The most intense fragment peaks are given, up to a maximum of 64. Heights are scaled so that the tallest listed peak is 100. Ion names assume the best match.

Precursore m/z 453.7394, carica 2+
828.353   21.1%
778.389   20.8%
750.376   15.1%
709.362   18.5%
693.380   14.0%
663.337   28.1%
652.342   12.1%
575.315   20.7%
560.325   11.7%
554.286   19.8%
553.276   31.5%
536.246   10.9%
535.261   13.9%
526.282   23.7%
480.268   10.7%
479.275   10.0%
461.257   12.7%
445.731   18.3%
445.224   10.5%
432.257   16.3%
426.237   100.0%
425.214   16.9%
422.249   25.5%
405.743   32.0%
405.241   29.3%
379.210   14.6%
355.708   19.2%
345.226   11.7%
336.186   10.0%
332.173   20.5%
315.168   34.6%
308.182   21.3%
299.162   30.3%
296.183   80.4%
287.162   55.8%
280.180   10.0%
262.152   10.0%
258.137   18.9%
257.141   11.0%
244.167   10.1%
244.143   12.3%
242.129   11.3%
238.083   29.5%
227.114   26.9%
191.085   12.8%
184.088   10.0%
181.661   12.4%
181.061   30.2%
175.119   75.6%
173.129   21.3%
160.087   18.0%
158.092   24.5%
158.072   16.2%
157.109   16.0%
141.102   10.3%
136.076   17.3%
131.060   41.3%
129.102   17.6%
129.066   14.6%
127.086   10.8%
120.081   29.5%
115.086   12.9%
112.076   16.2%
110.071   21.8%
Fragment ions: 110.071 imm(H), 120.081 imm(F), 157.109 y1-H2O, 158.092 y1-NH3, 175.119 y1, 227.114 b2-NH3, 244.143 b2, 332.173 y5 2+, 379.210 y3, 445.224 p-NH3 2+, 526.282 y4, 663.337 y5
Leading candidate: SRHFFGR (95%)
Molecular formula: C41H59N15O9
Precursor mass error: +2.5 ppm
Cleavages seen: 4 of 6
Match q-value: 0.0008
Source protein: Probable cysteine desulfurase (csd, P9WQ69)
Residues: 410-416
Observed mass: 905.464 Da

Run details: The analysed material came from Mycobacterium tuberculosis H37Rv. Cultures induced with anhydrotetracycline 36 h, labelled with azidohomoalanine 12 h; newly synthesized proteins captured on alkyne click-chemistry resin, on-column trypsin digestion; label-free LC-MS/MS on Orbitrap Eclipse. The proteins had been digested by trypsin. The spectra were recorded on Orbitrap Eclipse.